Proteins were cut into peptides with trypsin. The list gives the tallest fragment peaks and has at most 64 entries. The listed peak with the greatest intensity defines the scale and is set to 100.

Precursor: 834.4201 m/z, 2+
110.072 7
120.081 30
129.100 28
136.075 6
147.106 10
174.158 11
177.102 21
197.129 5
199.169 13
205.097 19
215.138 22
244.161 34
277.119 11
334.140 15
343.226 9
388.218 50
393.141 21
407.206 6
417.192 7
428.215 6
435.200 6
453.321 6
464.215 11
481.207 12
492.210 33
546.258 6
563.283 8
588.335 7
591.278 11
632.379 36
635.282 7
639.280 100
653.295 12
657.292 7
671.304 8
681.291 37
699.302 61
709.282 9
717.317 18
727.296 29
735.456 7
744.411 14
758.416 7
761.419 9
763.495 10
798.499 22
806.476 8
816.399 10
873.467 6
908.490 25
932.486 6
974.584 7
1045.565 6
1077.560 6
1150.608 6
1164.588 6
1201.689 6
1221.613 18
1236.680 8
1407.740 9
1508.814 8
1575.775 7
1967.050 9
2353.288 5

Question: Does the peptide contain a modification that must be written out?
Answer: No, none.

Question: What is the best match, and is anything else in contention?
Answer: GFEIGSGFEGVSIPGSK (prob. 99%)

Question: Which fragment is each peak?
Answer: imm F at 120.08, a2 at 177.10, b2 at 205.10, b3 at 334.14, y4 at 388.22, a6 at 563.28, y6 at 588.34, b6 at 591.28, y9 at 873.47, y11 at 1077.56, y12 at 1164.59, y13 at 1221.61

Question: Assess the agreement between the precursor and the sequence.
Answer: m/z calculated: 834.4174. Resulting error: +3.2 ppm.

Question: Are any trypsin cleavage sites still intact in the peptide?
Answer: No, none.

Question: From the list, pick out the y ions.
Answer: y4, y6, y9, y11, y12 and y13.